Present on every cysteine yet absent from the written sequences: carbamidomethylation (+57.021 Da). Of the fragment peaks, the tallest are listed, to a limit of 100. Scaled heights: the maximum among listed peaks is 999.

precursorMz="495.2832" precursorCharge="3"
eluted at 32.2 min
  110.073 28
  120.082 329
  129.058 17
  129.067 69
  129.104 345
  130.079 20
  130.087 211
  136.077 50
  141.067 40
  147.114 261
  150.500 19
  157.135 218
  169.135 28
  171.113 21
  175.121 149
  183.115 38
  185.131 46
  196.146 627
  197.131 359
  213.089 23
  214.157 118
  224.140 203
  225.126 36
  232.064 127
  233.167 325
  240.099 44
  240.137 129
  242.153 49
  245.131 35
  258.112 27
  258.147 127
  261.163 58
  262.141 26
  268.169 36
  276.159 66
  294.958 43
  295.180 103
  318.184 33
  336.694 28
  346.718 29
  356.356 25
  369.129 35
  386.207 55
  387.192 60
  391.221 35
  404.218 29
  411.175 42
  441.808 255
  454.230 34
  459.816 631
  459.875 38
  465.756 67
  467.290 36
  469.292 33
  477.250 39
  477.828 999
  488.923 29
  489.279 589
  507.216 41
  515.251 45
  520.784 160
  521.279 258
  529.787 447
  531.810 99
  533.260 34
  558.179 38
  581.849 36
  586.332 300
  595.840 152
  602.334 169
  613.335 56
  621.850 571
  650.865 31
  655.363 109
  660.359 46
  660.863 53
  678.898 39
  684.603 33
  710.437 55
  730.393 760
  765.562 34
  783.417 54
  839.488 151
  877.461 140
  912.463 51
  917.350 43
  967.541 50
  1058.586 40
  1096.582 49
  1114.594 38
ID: QLAIQRLQEQEK (99%)
PTMs: none
Chemical formula: C63H110N20O21
Precursor error: +8.3 ppm
Intensity explained: 40%
Bonds covered: 9 of 11
Source protein: Hepatocyte growth factor-regulated tyrosine kinase substrate (HGS, O14964)
Organism: Homo sapiens
Fragment assignments:
m/z 129.104: y1-H2O
m/z 130.087: y1-NH3
m/z 147.114: y1
m/z 214.157: a2
m/z 224.140: b2-H2O
m/z 225.126: b2-NH3
m/z 242.153: b2
m/z 258.147: y2-H2O
m/z 276.159: y2
m/z 295.180: b3-H2O
m/z 346.718: b6-H2O++
m/z 386.207: y3-H2O
m/z 387.192: y3-NH3
m/z 391.221: y9+++
m/z 404.218: y3
m/z 465.756: y7++
m/z 467.290: b8-H2O++
m/z 469.292: int. AIQR
m/z 489.279: prec-H2O+++
m/z 515.251: y4-H2O
m/z 520.784: y8-H2O++
m/z 521.279: y8-NH3++
m/z 529.787: y8++
m/z 531.810: b9-H2O++
m/z 533.260: y4
m/z 586.332: y9++
m/z 595.840: b10-H2O++
m/z 613.335: y10-NH3++
m/z 621.850: y10++
m/z 660.359: b11-H2O++
m/z 660.863: b11-NH3++
m/z 710.437: b6

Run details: The material is from Homo sapiens. Proteins were subjected to digestion with trypsin. The spectra were recorded with HCD fragmentation.